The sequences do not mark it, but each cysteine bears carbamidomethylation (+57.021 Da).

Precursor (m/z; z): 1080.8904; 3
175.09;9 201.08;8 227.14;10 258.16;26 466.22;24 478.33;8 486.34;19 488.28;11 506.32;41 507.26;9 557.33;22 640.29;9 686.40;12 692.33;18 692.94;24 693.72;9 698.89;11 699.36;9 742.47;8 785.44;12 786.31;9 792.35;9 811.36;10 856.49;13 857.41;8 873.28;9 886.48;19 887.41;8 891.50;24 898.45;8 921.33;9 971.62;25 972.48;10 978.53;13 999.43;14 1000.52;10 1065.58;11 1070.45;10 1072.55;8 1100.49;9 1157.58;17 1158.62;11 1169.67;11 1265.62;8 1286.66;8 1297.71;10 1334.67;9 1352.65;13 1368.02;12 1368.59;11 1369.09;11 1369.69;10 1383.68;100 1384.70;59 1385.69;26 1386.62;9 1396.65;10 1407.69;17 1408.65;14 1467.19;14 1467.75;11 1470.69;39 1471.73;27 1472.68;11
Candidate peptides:
1. KYTLPPGVDPTQVSSSLSPEGTLTVEAPMPK(me): possible, 40%
2. other: possible, 60%
Measured neutral mass: 3239.649 Da
Labelled peaks: 258.16 = y(2) | 478.33 = a(4) | 486.34 = y(4) or b(9)++ | 488.28 = b(4)-H2O | 506.32 = b(4) | 507.26 = b(4) iso1 | 557.33 = y(5) | 686.40 = y(6) | 692.33 = y(13)++ | 698.89 = b(13)++ | 742.47 = b(14)++ | 785.44 = y(7) | 792.35 = y(15)++ | 856.49 = b(8) | 857.41 = b(8) iso1 | 886.48 = y(8) | 887.41 = y(8) iso1 | 971.62 = b(9) | 999.43 = y(9) | 1000.52 = y(9) iso1 | 1100.49 = y(10) | 1157.58 = y(11) | 1158.62 = y(11) iso1 | 1169.67 = b(11) | 1286.66 = y(12) | 1297.71 = b(12) | 1383.68 = y(13) | 1384.70 = y(13) iso1 | 1396.65 = b(13) | 1470.69 = y(14) | 1471.73 = y(14) iso1

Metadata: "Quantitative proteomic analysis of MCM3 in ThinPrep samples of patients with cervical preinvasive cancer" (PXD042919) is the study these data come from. This one is from Homo sapiens. Sample conditions: material: cervical cytology cells (ThinPrep liquid-based sample); method: Orbitrap Fusion, DDA. Proteins were digested with trypsin. Fragment tolerance: 0.5 m/z.